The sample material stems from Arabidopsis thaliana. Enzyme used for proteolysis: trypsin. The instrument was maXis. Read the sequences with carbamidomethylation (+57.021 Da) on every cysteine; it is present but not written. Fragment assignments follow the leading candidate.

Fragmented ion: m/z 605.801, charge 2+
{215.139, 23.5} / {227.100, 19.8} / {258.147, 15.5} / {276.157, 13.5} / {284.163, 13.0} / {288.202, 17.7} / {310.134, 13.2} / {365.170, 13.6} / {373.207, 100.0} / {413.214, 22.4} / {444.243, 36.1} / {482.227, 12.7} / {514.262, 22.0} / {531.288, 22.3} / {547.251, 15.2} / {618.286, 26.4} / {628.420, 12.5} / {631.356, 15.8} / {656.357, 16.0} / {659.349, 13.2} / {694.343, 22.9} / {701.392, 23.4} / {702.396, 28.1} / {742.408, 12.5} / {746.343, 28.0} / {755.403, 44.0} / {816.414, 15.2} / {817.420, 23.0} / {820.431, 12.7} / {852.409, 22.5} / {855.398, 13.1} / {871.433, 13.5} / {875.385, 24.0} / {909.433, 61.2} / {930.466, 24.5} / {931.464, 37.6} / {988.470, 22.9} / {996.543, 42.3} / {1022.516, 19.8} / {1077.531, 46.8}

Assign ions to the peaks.
m/z 258.147: y2-H2O
m/z 276.157: y2
m/z 284.163: b3-H2O
m/z 373.207: y3
m/z 444.243: y4
m/z 694.343: y6
m/z 852.409: y8
m/z 909.433: y9
m/z 1022.516: y10

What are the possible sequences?
1) TSLGSASYAPEK [0.99]
Probably mixed in: TILQLQTHEK, 2+, precursor 605.84. Ions: b2 215.139, y3 413.214, y4 514.262, y6 755.403, y8 996.543